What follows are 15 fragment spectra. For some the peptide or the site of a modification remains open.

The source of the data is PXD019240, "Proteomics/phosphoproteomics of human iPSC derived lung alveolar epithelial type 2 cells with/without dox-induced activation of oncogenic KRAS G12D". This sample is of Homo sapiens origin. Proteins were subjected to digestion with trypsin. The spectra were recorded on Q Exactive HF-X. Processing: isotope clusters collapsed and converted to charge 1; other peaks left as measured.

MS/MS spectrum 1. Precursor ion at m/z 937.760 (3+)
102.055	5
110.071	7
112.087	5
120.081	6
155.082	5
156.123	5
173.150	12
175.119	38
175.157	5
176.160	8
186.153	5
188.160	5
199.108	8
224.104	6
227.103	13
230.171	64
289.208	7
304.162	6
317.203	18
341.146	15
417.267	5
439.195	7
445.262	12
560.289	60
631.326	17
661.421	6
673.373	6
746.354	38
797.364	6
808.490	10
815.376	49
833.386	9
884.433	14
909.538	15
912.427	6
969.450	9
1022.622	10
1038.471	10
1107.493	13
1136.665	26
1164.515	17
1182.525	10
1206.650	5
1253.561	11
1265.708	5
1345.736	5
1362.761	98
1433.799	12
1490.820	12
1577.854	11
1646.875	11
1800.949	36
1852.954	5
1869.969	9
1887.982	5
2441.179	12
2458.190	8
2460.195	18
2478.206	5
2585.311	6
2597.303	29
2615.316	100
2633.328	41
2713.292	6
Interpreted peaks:
mz,ion
175.119,y1+ +R
304.162,y2+ +E
661.421,y3+ +K(+229.16)
808.490,y4+ +F
909.538,y5+ +T
1022.622,y6+ +L
1136.665,y7+ +N
1265.708,y8+ +E
1362.761,y9+ +P
1433.799,y10+ +A
1490.820,y11+ +G
1577.854,y12+ +S
317.203,b1+ +(+229.16)-S
445.262,b2+ +Q
560.289,b3+ +D
631.326,b4+ +A
746.354,b5+ +D
1345.736,y9-NH3+
673.373,y9-NH3++
1646.875,y13-H3PO4+
1800.949,y15-H3PO4+
815.376,b6-H3PO4+
912.427,b7-H3PO4+
969.450,b8-H3PO4+
289.208,a1+
417.267,a2+
155.082,int(PG)
199.108,int(PE-CO)
227.103,int(PE)
341.146,int(PEN)
102.055,E immonium
112.087,R-NH3 immonium
120.081,F immonium
230.171,tag ion
Interpretation: (+229.16)-SQDADS(+79.97)PGS(+79.97)SGAPENLTFK(+229.16)ER [fairly high]; alternatively (+229.16)-SQDADS(+79.97)PGSS(+79.97)GAPENLTFK(+229.16)ER [very low]
The peaks do not settle the modification site.
Calculated monoisotopic mass: 2810.2567 Da
Species: Homo sapiens

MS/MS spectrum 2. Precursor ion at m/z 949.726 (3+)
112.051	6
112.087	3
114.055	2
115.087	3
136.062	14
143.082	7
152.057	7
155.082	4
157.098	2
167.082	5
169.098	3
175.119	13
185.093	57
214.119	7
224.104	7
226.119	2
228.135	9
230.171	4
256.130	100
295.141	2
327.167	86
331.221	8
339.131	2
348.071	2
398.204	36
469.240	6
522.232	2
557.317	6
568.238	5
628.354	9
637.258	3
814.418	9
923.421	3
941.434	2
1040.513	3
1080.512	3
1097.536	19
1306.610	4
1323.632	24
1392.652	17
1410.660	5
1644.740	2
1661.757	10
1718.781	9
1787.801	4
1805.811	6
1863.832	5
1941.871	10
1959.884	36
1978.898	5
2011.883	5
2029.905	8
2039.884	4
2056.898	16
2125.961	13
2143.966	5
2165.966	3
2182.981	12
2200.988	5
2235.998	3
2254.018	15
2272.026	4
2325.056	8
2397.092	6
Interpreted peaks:
mz,ion
175.119,y1+ +R
331.221,y2+ +R
557.317,y4+ +PE
628.354,y5+ +A
814.418,y7+ +GE
1040.513,y9+ +PE
1097.536,y10+ +G
1323.632,y12+ +PE
114.055,b1+ +(+42.01)-A
185.093,b2+ +A
256.130,b3+ +A
327.167,b4+ +A
398.204,b5+ +A
469.240,b6+ +A
1080.512,y10-NH3+
1306.610,y12-NH3+
1392.652,y13-H3PO4+
1661.757,y16-H3PO4+
1718.781,y17-H3PO4+
1805.811,y18-H3PO4+
1959.884,y20-H3PO4+
167.082,b2-H2O+
157.098,a2+
228.135,a3+
115.087,int(AA-CO)
143.082,int(AA)
155.082,int(GP)
169.098,int(AP)
214.119,int(AAA)
226.119,int(AGP)
112.087,R-NH3 immonium
Interpretation: (+42.01)-AAAAAAGPS(+79.97)PGSGPGDS(+79.97)PEGPEGEAPERR [fairly high]; alternatively (+42.01)-AAAAAAGPS(+79.97)PGS(+79.97)GPGDSPEGPEGEAPERR [very low]
The peaks do not settle the modification site.
Calculated monoisotopic mass: 2846.1546 Da
Species: Homo sapiens

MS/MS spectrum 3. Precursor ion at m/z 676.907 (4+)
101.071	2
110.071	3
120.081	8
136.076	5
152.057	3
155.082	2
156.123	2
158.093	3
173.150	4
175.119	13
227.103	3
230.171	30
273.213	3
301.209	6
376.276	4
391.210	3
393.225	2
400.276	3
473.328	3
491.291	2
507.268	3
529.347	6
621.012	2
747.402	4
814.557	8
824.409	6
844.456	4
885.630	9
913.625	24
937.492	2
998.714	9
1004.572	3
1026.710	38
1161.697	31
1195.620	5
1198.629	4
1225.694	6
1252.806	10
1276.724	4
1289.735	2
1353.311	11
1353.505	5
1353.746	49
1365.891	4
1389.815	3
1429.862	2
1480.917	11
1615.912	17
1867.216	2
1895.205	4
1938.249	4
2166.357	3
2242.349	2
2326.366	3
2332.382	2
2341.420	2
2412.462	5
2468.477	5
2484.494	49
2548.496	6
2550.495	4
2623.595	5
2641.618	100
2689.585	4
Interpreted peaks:
mz,ion
175.119,y1+ +R
393.225,y3+ +AF
1225.694,y9+
301.209,b1+ +(+229.16)-A
400.276,b2+ +V
814.557,b4+ +GK(+229.16)
913.625,b5+ +V
1026.710,b6+ +I
1252.806,b8+ +PE
1365.891,b9+ +L
158.093,y1-NH3+
1161.697,y9-CH4SO+
273.213,a1+
885.630,a5+
998.714,a6+
120.081,F immonium
230.171,tag ion
Interpretation: (+229.16)-AVGK(+229.16)VIPELNGK(+229.16)LTGM(+15.99)AFR [high]
Calculated monoisotopic mass: 2703.6078 Da
Species: Homo sapiens

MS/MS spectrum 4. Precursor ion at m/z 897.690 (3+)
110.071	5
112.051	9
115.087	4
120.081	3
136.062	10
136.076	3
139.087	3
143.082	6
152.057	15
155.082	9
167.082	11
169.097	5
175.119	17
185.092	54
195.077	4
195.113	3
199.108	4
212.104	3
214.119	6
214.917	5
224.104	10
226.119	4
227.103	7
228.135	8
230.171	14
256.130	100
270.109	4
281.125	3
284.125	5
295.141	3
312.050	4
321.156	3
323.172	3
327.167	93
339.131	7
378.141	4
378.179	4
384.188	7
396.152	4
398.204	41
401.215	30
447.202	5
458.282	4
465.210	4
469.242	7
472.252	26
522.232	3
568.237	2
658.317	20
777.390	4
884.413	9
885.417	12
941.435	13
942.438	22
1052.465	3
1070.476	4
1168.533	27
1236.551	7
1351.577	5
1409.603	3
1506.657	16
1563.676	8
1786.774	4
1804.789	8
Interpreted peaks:
mz,ion
175.119,y1+ +R
401.215,y3+ +PE
472.252,y4+ +A
658.317,y6+ +GE
884.413,y8+ +PE
941.435,y9+ +G
1070.476,y10+ +E
185.092,b2+ +(+42.01)-AA
256.130,b3+ +A
327.167,b4+ +A
398.204,b5+ +A
469.242,b6+ +A
384.188,y3-NH3+
1052.465,y10-H2O+
1236.551,y12-H3PO4+
1351.577,y13-H3PO4+
167.082,b2-H2O+
228.135,a3+
115.087,int(AA-CO)
143.082,int(AA)
155.082,int(GP)
169.097,int(AP)
199.108,int(PE-CO)
212.104,int(GPG)
214.119,int(AAA)
226.119,int(AGP)
227.103,int(PE)
270.109,int(PGD)
284.125,int(PEG)
Interpretation: (+42.01)-AAAAAAGPS(+79.97)PGSGPGDS(+79.97)PEGPEGEAPER [medium]; alternatively (+42.01)-AAAAAAGPSPGS(+79.97)GPGDS(+79.97)PEGPEGEAPER [very low]
The peaks do not settle the modification site.
Species: Homo sapiens

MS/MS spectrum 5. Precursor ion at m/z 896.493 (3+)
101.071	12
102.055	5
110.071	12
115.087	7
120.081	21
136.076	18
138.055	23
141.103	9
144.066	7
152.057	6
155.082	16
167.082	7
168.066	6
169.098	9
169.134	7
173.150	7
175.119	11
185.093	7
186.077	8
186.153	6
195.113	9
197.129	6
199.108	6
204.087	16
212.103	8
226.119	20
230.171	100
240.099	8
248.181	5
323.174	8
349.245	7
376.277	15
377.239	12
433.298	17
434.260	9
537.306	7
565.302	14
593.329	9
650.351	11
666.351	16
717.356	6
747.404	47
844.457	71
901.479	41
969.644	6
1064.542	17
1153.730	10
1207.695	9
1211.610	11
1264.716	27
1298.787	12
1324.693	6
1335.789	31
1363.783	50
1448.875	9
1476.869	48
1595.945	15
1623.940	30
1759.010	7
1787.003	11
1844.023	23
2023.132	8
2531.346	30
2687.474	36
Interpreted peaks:
mz,ion
376.277,y1+ +K(+229.16)
433.298,y2+ +G
593.329,y3+ +C(+57.02)
650.351,y4+ +G
747.404,y5+ +P
844.457,y6+ +P
901.479,y7+ +G
1064.542,y8+ +Y
1211.610,y9+ +F
1324.693,y10+ +L
377.239,b1+ +(+229.16)-F
434.260,b2+ +G
565.302,b3+ +M
666.351,b4+ +T
1207.695,b7+ +PSK(+229.16)
1264.716,b8+ +G
1363.783,b9+ +V
1476.869,b10+ +L
1623.940,b11+ +F
1787.003,b12+ +Y
1844.023,b13+ +G
349.245,a1+
537.306,a3+
1335.789,a9+
1448.875,a10+
1595.945,a11+
1759.010,a12+
2687.474,precursor+
155.082,int(GP)
167.082,int(PS-H2O)
185.093,int(PS)
195.113,int(PP)
199.108,int(TP)
120.081,F immonium
136.076,Y immonium
230.171,tag ion
Interpretation: (+229.16)-FGMTPSK(+229.16)GVLFYGPPGC(+57.02)GK(+229.16) [high]
Calculated monoisotopic mass: 2686.4584 Da
Species: Homo sapiens

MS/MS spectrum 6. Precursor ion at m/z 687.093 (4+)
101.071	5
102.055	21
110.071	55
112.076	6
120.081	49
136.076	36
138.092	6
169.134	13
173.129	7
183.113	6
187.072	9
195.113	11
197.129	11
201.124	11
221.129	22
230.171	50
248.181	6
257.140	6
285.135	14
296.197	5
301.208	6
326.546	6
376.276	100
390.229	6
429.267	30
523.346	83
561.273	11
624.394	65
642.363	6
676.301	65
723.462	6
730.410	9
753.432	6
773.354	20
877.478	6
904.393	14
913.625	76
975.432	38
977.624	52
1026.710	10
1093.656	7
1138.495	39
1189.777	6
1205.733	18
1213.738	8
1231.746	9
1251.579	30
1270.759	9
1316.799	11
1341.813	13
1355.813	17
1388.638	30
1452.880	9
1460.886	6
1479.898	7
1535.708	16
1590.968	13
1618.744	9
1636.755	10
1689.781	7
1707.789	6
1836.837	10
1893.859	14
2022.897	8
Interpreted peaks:
mz,ion
376.276,y1+ +K(+229.16)
523.346,y2+ +F
624.394,y3+ +T
723.462,y4+ +V
561.273,b3+ +(+229.16)-ESD
676.301,b4+ +D
773.354,b5+ +P
904.393,b6+ +M
975.432,b7+ +A
1138.495,b8+ +Y
1251.579,b9+ +I
1388.638,b10+ +H
1535.708,b11+ +F
1636.755,b12+ +T
1707.789,b13+ +A
1836.837,b14+ +E
1893.859,b15+ +G
2022.897,b16+ +E
1618.744,b12-H2O+
1689.781,b13-H2O+
173.129,int(VT-CO)
183.113,int(VT-H2O)
187.072,int(EG)
201.124,int(VT)
257.140,int(HF-CO)
285.135,int(HF)
102.055,E immonium
110.071,H immonium
120.081,F immonium
136.076,Y immonium
230.171,tag ion
Interpretation: (+229.16)-ESDDPMAYIHFTAEGEVTFK(+229.16) [high]
Calculated monoisotopic mass: 2744.3409 Da
Species: Homo sapiens

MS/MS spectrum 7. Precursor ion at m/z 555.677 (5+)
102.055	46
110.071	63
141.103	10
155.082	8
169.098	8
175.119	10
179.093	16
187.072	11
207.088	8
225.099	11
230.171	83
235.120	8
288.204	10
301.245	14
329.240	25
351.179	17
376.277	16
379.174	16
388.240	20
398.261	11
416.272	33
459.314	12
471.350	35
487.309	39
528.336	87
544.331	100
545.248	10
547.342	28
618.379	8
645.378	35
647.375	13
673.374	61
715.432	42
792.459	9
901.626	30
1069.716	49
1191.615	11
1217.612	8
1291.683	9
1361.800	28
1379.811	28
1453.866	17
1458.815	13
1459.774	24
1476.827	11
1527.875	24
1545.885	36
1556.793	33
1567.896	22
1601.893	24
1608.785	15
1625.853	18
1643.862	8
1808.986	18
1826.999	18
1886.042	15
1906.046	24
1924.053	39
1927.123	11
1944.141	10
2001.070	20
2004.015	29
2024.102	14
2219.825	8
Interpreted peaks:
mz,ion
376.277,y1+ +K(+229.16)
547.342,y3+ +GN
618.379,y4+ +A
715.432,y5+ +P
1291.683,y9+
1459.774,y11+ +PA
1643.862,y13+ +PS
329.240,b1+ +(+229.16)-V
416.272,b2+ +S
487.309,b3+ +A
544.331,b4+ +G
673.374,b5+ +E
1361.800,y11-H3PO4+
1545.885,y13-H3PO4+
1625.853,y13-H2O+
2004.015,y17-H3PO4+
398.261,b2-H2O+
1217.612,b11-H3PO4+
301.245,a1+
459.314,a3+
645.378,a5+
102.055,E immonium
110.071,H immonium
230.171,tag ion
Interpretation: (+229.16)-VSAGEPGS(+79.97)HPSPAPRRS(+79.97)PAGNK(+229.16) [fairly high]
Calculated monoisotopic mass: 2773.3468 Da
Species: Homo sapiens

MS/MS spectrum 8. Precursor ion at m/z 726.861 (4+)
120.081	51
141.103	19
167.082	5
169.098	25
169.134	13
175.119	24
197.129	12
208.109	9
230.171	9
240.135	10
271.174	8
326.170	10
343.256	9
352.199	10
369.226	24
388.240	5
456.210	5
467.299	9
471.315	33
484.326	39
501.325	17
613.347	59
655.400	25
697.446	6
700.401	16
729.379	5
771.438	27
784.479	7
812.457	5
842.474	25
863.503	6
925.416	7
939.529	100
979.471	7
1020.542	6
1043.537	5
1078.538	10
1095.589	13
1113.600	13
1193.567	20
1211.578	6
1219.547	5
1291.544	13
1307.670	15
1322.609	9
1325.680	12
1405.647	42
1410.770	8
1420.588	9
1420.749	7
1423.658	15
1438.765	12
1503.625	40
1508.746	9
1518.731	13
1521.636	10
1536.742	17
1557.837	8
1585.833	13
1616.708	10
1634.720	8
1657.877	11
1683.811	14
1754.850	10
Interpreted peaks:
mz,ion
175.119,y1+ +R
484.326,y4+ +PVI
700.401,y6+ +SE
771.438,y7+ +A
842.474,y8+ +A
939.529,y9+ +P
1291.544,b9+
1420.588,b10+ +E
1521.636,b11+ +T
1634.720,b12+ +L
271.174,y2-NH3+
467.299,y4-NH3+
979.471,b7-H3PO4+
1078.538,b8-H3PO4+
1193.567,b9-H3PO4+
1322.609,b10-H3PO4+
1423.658,b11-H3PO4+
1503.625,b11-H2O+
1536.742,b12-H3PO4+
1616.708,b12-H2O+
1683.811,b13-H3PO4+
1754.850,b14-H3PO4+
141.103,int(PA-CO)
169.098,int(PA)
169.134,int(PV-CO)
197.129,int(PV)
240.135,int(PAA)
326.170,int(EPV)
456.210,int(PAASE)
120.081,F immonium
230.171,tag ion
Interpretation: (+229.16)-RRGSS(+79.97)GS(+79.97)VDETLFALPAASEPVIR [low]; alternatively (+229.16)-RRGS(+79.97)SGS(+79.97)VDETLFALPAASEPVIR [very low]; alternatively (+229.16)-RRGS(+79.97)S(+79.97)GSVDETLFALPAASEPVIR [very low]
The peaks do not settle the modification site.
Species: Homo sapiens

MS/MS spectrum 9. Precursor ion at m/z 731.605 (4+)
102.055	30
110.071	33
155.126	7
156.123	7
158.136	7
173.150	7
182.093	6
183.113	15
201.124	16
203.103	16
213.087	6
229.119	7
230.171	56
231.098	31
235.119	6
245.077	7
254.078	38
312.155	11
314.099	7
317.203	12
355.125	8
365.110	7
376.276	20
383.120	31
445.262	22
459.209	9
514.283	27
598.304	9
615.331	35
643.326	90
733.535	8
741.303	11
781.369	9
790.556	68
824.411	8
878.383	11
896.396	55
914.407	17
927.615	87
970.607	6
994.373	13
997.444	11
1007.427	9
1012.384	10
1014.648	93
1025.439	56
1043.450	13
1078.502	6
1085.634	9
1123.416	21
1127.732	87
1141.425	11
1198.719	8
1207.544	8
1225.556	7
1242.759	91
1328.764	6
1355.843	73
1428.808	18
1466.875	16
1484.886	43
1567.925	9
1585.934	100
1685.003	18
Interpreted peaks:
mz,ion
376.276,y1+ +K(+229.16)
733.535,y2+ +K(+229.16)
790.556,y3+ +G
927.615,y4+ +H
1014.648,y5+ +S
1127.732,y6+ +L
1242.759,y7+ +D
1355.843,y8+ +L
1484.886,y9+ +E
1585.934,y10+ +T
1685.003,y11+ +V
317.203,b1+ +(+229.16)-S
445.262,b2+ +Q
741.303,b4+ +S(+79.97)E
1466.875,y9-H2O+
1567.925,y10-H2O+
514.283,b3-H3PO4+
643.326,b4-H3PO4+
1012.384,b7-H3PO4+
1141.425,b8-H3PO4+
183.113,int(VT-H2O)
201.124,int(VT)
203.103,int(TE-CO)
213.087,int(TE-H2O)
229.119,int(EV)
231.098,int(TE)
245.077,int(DE)
459.209,int(EVTE)
102.055,E immonium
110.071,H immonium
230.171,tag ion
Interpretation: (+229.16)-SQS(+79.97)ESS(+79.97)DEVTELDLSHGK(+229.16)K(+229.16) [low]; alternatively (+229.16)-SQS(+79.97)ES(+79.97)SDEVTELDLSHGK(+229.16)K(+229.16) [low]
The peaks do not settle the modification site.
Species: Homo sapiens

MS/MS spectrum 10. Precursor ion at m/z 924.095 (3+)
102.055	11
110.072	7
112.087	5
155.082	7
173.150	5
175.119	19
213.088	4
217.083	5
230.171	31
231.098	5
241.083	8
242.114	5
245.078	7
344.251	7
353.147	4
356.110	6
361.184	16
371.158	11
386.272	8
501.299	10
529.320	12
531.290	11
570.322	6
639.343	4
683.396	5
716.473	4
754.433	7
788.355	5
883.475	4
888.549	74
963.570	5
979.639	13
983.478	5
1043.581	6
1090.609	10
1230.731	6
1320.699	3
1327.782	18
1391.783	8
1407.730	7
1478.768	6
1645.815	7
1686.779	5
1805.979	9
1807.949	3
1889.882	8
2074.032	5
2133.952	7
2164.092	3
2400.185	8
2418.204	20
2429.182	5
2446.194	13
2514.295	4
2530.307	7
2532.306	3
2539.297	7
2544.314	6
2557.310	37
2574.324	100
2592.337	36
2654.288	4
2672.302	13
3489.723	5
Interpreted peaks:
mz,ion
175.119,y1+ +R
531.290,y5+
888.549,y6+ +K(+229.16)
1090.609,y8+ +SD
1320.699,y10+ +TE
1407.730,y11+ +S
1478.768,y12+ +A
386.272,b1+ +(+229.16)-R
501.299,b2+ +D
570.322,b3-H3PO4+
102.055,E immonium
112.087,R-NH3 immonium
230.171,tag ion
Interpretation: (+229.16)-RDS(+79.97)SES(+79.97)QLASTESDK(+229.16)PTTGR [low]; alternatively (+229.16)-RDS(+79.97)S(+79.97)ESQLASTESDK(+229.16)PTTGR [low]; alternatively (+229.16)-RDSS(+79.97)ES(+79.97)QLASTESDK(+229.16)PTTGR [very low]
The peaks do not settle the modification site.
Species: Homo sapiens

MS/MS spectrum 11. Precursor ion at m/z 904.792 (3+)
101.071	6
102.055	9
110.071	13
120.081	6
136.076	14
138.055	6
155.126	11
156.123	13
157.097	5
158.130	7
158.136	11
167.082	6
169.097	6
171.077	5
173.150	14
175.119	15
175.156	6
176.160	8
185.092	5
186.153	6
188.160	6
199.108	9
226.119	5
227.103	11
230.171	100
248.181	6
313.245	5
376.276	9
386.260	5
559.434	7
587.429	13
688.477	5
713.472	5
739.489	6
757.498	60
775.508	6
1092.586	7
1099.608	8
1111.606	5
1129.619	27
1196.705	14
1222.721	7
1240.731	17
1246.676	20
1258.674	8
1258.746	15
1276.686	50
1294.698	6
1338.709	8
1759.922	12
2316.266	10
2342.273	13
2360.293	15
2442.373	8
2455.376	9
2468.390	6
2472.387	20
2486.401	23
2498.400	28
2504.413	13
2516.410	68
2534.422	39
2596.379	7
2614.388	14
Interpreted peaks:
mz,ion
175.119,y1+ +R
587.429,b1+ +(+229.16)-K(+229.16)
688.477,b2+ +T
1338.709,b8+
1129.619,y8-H3PO4+
1276.686,y9-H3PO4+
1759.922,y14-H3PO4+
757.498,b3-H3PO4+
1092.586,b6-H2O+
1240.731,b8-H3PO4+
559.434,a1+
101.071,Q immonium
102.055,E immonium
120.081,F immonium
230.171,tag ion
Interpretation: (+229.16)-K(+229.16)TS(+79.97)PASLDFPES(+79.97)QK(+229.16)SSR [very low]; alternatively (+229.16)-K(+229.16)TS(+79.97)PASLDFPESQK(+229.16)SS(+79.97)R [very low]; alternatively (+229.16)-K(+229.16)TS(+79.97)PASLDFPESQK(+229.16)S(+79.97)SR [very low]
The peaks do not settle the modification site.
Species: Homo sapiens

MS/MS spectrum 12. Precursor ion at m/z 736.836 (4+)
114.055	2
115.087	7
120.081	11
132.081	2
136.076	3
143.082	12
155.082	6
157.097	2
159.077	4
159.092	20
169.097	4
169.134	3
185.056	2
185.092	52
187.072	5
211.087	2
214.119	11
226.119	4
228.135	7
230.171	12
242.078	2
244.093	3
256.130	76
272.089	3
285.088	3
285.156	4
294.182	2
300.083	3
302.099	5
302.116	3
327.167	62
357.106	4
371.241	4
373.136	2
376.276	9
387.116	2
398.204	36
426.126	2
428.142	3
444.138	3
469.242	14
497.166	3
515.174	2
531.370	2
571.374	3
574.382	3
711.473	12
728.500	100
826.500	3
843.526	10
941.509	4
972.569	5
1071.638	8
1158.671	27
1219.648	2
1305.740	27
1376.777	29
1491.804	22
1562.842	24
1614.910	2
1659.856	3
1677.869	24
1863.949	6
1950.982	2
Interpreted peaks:
mz,ion
376.276,y1+ +K(+229.16)
728.500,y4+ +PVR
843.526,y5+ +D
972.569,y6+ +E
1071.638,y7+ +V
1158.671,y8+ +S
1305.740,y9+ +F
1376.777,y10+ +A
1491.804,y11+ +D
1562.842,y12+ +A
1677.869,y13+ +D
1863.949,y14+ +W
1950.982,y15+ +S
114.055,b1+ +(+42.01)-A
185.092,b2+ +A
256.130,b3+ +A
327.167,b4+ +A
398.204,b5+ +A
469.242,b6+ +A
711.473,y4-NH3+
826.500,y5-NH3+
1659.856,y13-H2O+
157.097,a2+
228.135,a3+
115.087,int(AA-CO)
143.082,int(AA)
159.077,int(DA-CO)
187.072,int(DA)
214.119,int(AAA)
244.093,int(AGD)
285.156,int(AAAA)
302.099,int(DAD)
302.116,int(WD)
373.136,int(DADA)
120.081,F immonium
159.092,W immonium
230.171,tag ion
Interpretation: (+42.01)-AAAAAAAGDS(+79.97)DSWDADAFSVEDPVRK(+229.16) [medium]; alternatively (+42.01)-AAAAAAAGDSDS(+79.97)WDADAFSVEDPVRK(+229.16) [very low]
The peaks do not settle the modification site.
Species: Homo sapiens

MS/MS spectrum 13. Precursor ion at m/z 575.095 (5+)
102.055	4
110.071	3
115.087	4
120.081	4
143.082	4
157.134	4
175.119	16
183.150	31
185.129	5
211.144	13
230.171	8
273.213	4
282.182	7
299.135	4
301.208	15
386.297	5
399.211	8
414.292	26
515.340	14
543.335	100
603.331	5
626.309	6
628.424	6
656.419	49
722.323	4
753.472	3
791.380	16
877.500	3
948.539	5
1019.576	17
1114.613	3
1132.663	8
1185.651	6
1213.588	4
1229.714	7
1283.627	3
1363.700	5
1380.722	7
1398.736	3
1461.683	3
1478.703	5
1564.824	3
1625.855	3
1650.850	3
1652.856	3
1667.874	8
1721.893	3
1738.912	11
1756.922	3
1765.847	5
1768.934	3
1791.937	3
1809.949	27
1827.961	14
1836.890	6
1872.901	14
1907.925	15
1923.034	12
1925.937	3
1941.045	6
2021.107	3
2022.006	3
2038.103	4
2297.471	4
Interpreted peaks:
mz,ion
175.119,y1+ +R
399.211,y3+ +SH
301.208,b1+ +(+229.16)-A
414.292,b2+ +L
543.335,b3+ +E
656.419,b4+ +L
753.472,b5+ +P
791.380,y7-H3PO4+
1478.703,y12-H3PO4+
1765.847,y15-H3PO4+
1836.890,y16-H3PO4+
1907.925,y17-H3PO4+
273.213,a1+
386.297,a2+
515.340,a3+
628.424,a4+
115.087,int(AA-CO)
143.082,int(AA)
157.134,int(LA-CO)
183.150,int(LP-CO)
185.129,int(LA)
211.144,int(LP)
282.182,int(PLA)
102.055,E immonium
110.071,H immonium
230.171,tag ion
Interpretation: (+229.16)-ALELPLAASSIPRPRT(+79.97)PS(+79.97)PESHR [low]; alternatively (+229.16)-ALELPLAAS(+79.97)SIPRPRTPS(+79.97)PESHR [very low]; alternatively (+229.16)-ALELPLAASS(+79.97)IPRPRTPS(+79.97)PESHR [very low]
The peaks do not settle the modification site.
Species: Homo sapiens

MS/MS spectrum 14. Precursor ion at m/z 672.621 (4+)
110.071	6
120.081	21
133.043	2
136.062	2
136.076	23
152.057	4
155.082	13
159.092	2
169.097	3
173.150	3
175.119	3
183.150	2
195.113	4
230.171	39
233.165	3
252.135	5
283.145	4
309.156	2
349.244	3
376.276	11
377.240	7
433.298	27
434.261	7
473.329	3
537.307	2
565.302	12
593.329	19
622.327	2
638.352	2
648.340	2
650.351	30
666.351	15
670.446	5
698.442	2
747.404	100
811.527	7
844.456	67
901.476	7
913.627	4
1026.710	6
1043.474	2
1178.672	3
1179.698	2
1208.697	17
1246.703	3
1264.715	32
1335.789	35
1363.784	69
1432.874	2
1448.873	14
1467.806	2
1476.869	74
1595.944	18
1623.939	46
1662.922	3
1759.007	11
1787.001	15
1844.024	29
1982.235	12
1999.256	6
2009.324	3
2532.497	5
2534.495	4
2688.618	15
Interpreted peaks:
mz,ion
376.276,y1+ +K(+229.16)
433.298,y2+ +G
593.329,y3+ +C(+57.02)
650.351,y4+ +G
747.404,y5+ +P
844.456,y6+ +P
901.476,y7+ +G
377.240,b1+ +(+229.16)-F
434.261,b2+ +G
565.302,b3+ +M
666.351,b4+ +T
1264.715,b8+
1363.784,b9+ +V
1476.869,b10+ +L
1623.939,b11+ +F
1787.001,b12+ +Y
1844.024,b13+ +G
648.340,b4-H2O+
1246.703,b8-H2O+
349.244,a1+
537.307,a3+
638.352,a4+
1335.789,a9+
1448.873,a10+
1595.944,a11+
1759.007,a12+
155.082,int(GP)
195.113,int(PP)
252.135,int(GPP)
309.156,int(GPPG)
698.442,int(PSK(+229.16)GV)
811.527,int(PSK(+229.16)GVL)
120.081,F immonium
133.043,C(cam) immonium
136.076,Y immonium
230.171,tag ion
Interpretation: (+229.16)-FGMTPSK(+229.16)GVLFYGPPGC(+57.02)GK(+229.16) [high]
Calculated monoisotopic mass: 2686.4584 Da
Species: Homo sapiens

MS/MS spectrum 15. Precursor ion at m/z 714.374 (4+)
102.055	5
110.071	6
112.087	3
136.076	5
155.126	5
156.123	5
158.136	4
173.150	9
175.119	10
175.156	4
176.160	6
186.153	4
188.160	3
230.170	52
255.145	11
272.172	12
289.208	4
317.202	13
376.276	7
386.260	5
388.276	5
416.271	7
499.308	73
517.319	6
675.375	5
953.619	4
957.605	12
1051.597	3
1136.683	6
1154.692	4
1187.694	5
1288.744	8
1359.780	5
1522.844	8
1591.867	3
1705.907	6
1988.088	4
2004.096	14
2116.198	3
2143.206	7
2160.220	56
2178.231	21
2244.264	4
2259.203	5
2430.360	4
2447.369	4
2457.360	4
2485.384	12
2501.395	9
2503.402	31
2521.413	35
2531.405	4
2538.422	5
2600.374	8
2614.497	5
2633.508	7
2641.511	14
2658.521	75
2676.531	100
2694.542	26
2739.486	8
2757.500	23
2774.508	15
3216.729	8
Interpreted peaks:
mz,ion
175.119,y1+ +R
272.172,y2+ +P
957.605,y6+
1187.694,y8+ +TE
1288.744,y9+ +T
1359.780,y10+ +A
1522.844,y11+ +Y
317.202,b1+ +(+229.16)-S
416.271,b2+ +V
1051.597,b5+ +T(+79.97)PK(+229.16)
255.145,y2-NH3+
1591.867,y12-H3PO4+
1705.907,y13-H3PO4+
2160.220,y15-H3PO4+
499.308,b3-H3PO4+
953.619,b5-H3PO4+
289.208,a1+
388.276,a2+
102.055,E immonium
112.087,R-NH3 immonium
136.076,Y immonium
230.170,tag ion
Interpretation: (+229.16)-SVT(+79.97)PK(+229.16)NS(+79.97)YATTENK(+229.16)TLPR [high]
Calculated monoisotopic mass: 2853.4647 Da
Species: Homo sapiens